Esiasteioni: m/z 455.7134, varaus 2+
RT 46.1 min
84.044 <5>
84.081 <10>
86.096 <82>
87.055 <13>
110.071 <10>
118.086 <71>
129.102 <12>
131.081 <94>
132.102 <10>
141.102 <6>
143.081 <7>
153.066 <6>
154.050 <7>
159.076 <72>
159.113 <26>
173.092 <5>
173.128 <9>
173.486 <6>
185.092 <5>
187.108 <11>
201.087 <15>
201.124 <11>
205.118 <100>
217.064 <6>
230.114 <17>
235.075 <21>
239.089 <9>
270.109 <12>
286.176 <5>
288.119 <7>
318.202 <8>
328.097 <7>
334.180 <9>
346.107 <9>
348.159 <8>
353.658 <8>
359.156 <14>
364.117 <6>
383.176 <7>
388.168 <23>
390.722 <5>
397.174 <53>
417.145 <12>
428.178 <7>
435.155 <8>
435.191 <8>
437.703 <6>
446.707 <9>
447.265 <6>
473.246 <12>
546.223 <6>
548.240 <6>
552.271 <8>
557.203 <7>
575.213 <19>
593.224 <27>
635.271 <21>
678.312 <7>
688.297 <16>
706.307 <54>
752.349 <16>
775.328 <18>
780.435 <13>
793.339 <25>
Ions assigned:
118.086  y1
205.118  y2
318.202  y3
552.271  y5
752.349  y7
159.076  b2
230.114  b3
359.156  b4
593.224  b6
706.307  b7
793.339  b8
187.108  y2-H2O
428.178  b5-H2O
575.213  b6-H2O
688.297  b7-H2O
775.328  b8-H2O
131.081  a2
678.312  a7
446.707  parent-H2O++
143.081  int(AA)
173.092  int(AE-CO)
173.128  int(IS-CO)
201.087  int(AE)
201.124  int(IS)
217.064  int(SM(ox)-H2O)
235.075  int(SM(ox))
270.109  int(AES-H2O)
288.119  int(AES)
346.107  int(ESM(ox)-H2O)
348.159  int(SM(ox)I)
364.117  int(ESM(ox))
435.155  int(AESM(ox))
435.191  int(SM(ox)IS)
84.044  immonium E-H2O
86.096  immonium L/I
Suggested sequence: SAAESM(ox)ISV
Probability: 99%
Next best: none
Modifications: oxidation on M6
Elemental formula: C36H63N9O16S
Bond coverage: 6 of 8
Source protein: WD repeat-containing protein 19 (WDR19, Q8NEZ3)
Location: 196-204
Species: Homo sapiens
Order taken from the database: S1-A2, S5-M6

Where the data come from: Organism of origin: Homo sapiens. Sample conditions: run type: fraction series; strain: SK-N-MC expressing HLA-A*02:01; material: cells; health: Ewing sarcoma; treatment: interferon gamma; dose: 100 IU/mL; time: 24 h; extract: HLA class I peptides (bb7.2 immunoprecipitation); fraction: 7. Protease treatment was omitted before the peptides were measured. Instrument = Orbitrap Fusion; fragmentation = HCD.